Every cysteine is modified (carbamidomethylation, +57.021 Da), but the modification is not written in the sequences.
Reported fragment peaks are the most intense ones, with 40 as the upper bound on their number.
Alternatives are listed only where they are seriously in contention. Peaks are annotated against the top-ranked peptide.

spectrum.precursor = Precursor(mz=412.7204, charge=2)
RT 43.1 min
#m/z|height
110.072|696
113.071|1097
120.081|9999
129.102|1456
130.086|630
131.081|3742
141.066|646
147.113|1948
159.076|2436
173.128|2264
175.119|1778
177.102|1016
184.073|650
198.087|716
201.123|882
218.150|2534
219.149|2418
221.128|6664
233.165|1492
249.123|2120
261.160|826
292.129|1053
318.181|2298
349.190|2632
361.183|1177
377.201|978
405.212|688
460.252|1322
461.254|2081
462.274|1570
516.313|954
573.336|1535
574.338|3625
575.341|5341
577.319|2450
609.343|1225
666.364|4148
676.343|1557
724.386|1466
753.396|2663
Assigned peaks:
| m/z | ion |
|---|---|
| 147.113 | y(1) |
| 218.150 | y(2) |
| 349.190 | y(3) |
| 462.274 | y(4) |
| 609.343 | y(5) |
| 666.364 | y(6) |
| 753.396 | y(7) |
| 377.201 | y(7)²⁺ |
| 159.076 | b(2) |
| 129.102 | y(1)-H2O |
| 130.086 | y(1)-NH3 |
| 201.123 | y(2)-NH3 |
| 141.066 | b(2)-H2O |
| 198.087 | b(3)-H2O |
| 131.081 | a(2) |
| 233.165 | int. FL-CO |
| 261.160 | int. FL |
| 292.129 | int. SGF |
| 318.181 | int. GFL |
| 405.212 | int. SGFL |
| 120.081 | immonium F |
Likeliest peptide: ASGFLMAK [high, 99%]
Modified residues: none; Calculated monoisotopic mass: 823.4262 Da; Share of listed intensity explained: 53%; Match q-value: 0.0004; Protein match: Phosphoglycerate kinase (A0A0F7SEK8); Protein positions: 186-193; Organism: Phaffia rhodozyma; Measured neutral mass: 823.426 Da

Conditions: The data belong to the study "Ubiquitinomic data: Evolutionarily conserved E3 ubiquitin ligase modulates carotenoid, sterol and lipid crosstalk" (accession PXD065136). The sample material stems from Phaffia rhodozyma. Sample details: strain: CBS 6938; material: cells; time: 12 h culture; extract: K-ε-GG ubiquitin remnant peptide enrichment. Proteolytic enzyme: trypsin. Precursors were fragmented using HCD; instrument: Q Exactive HF-X.